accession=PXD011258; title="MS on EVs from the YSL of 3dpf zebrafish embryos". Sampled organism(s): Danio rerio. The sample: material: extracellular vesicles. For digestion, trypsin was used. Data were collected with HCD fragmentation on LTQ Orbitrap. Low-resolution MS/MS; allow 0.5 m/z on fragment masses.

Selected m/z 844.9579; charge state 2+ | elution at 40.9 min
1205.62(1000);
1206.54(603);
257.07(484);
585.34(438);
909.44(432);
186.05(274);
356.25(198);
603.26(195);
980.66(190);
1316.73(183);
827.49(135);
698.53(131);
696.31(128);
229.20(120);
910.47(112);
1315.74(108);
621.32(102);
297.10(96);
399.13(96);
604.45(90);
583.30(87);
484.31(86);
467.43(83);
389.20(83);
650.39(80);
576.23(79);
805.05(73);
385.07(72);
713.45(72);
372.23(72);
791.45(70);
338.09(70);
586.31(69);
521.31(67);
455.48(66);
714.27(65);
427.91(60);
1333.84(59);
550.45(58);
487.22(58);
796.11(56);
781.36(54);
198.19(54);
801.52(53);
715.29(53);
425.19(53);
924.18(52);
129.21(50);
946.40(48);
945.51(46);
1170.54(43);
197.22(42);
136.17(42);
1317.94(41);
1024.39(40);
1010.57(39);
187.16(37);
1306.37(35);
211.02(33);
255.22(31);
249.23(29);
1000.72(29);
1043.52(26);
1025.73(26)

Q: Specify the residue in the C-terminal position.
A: Lysine, symbol K.

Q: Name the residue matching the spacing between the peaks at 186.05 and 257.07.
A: Delta = 71.02; match: alanine (A) (residue mass 71.04).

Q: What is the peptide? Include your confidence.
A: {"NAAVQPQAPVQPVQNK": 0.99}

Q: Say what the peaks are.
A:
* 389.20 = y3
* 585.34 = y5
* 713.45 = y6
* 909.44 = y8
* 455.48 = y8++
* 980.66 = y9
* 1205.62 = y11
* 603.26 = y11++
* 1333.84 = y12
* 186.05 = b2
* 257.07 = b3
* 356.25 = b4
* 484.31 = b5
* 372.23 = y3-NH3
* 696.31 = y6-NH3
* 1315.74 = y12-H2O
* 1316.73 = y12-NH3
* 338.09 = b4-H2O
* 229.20 = a3
* 586.31 = y5 M+1
* 910.47 = y8 M+1
* 1206.54 = y11 M+1